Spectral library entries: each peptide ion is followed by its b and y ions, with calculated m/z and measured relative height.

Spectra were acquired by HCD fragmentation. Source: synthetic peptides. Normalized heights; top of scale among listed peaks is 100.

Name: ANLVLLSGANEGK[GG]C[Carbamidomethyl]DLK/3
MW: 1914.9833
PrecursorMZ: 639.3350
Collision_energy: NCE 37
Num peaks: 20
147.113 21 y1
186.087 100 b2
260.197 21 y2
299.171 43 b3
375.224 5 y3
398.240 6 b4
482.232 2 y7++
535.254 23 y4
539.253 3 y8++
603.283 4 y10++
646.799 7 y11++
703.341 2 y12++
777.392 11 y5
834.414 33 y6
963.456 17 y7
1077.499 17 y8
1148.536 6 y9
1205.558 12 y10
1292.590 26 y11
1405.674 6 y12

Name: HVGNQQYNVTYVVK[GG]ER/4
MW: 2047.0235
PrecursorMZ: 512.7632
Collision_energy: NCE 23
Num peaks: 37
175.119 6 y1
204.603 1 b4++
237.135 7 b2
268.632 58 b5++
273.653 4 y3++
294.156 7 b3
304.162 21 y2
323.188 21 y4++
332.662 31 b6++
372.722 10 y5++
407.891 2 y9+++
408.199 36 b4
414.193 11 b7++
454.253 16 y6++
462.245 11 y10+++
471.215 7 b8++
504.777 34 y7++
504.932 3 y11+++
520.749 12 b9++
536.258 39 b5
546.299 67 y3
554.311 24 y8++
571.273 10 b10++
611.333 52 y9++
645.368 81 y4
652.805 3 b11++
664.316 49 b6
692.865 100 y10++
702.339 4 b12++
744.436 46 y5
756.894 14 y11++
827.379 5 b7
907.500 32 y6
941.422 5 b8
1008.547 42 y7
1107.616 6 y8
1221.659 2 y9

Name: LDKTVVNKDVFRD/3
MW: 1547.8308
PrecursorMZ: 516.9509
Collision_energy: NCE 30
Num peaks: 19
134.045 43 y1
229.118 16 b2
390.206 20 y6++
437.214 18 y3
447.227 13 y7++
458.261 7 b4
496.762 9 y8++
507.285 10 b9++
536.283 40 y4
546.296 14 y9++
557.329 10 b5
596.820 46 y10++
651.310 100 y5
656.398 11 b6
660.867 49 y11++
718.381 69 y12++
779.405 14 y6
893.448 12 y7
992.516 12 y8

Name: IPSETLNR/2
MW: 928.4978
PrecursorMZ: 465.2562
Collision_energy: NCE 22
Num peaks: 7
175.119 2 y1
211.144 7 b2
408.714 100 y7++
503.294 3 y4
632.336 2 y5
719.368 14 y6
816.421 10 y7

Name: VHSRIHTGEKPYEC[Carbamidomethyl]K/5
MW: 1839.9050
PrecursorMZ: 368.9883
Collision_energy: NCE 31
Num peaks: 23
147.113 22 y1
237.135 30 b2
240.638 7 b4++
244.142 16 b6+++
307.143 100 y2
348.655 67 y5++
365.709 14 b6++
382.544 3 b10+++
412.702 9 y6++
414.895 6 b11+++
444.744 3 b8++
469.249 4 b12+++
480.268 13 b4
505.734 22 y8++
506.589 2 y12+++
509.265 14 b9++
535.600 9 y13+++
556.258 6 y9++
573.312 4 b10++
593.352 6 b5
599.249 68 y4
696.302 99 y5
824.397 5 y6

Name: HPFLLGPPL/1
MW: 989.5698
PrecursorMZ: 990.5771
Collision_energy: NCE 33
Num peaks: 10
229.155 24 y2
235.119 86 b2
326.207 100 y3
382.187 26 b3
383.229 29 y4
495.271 30 b4
608.355 31 b5
665.377 33 b6
756.465 11 y7
853.518 20 y8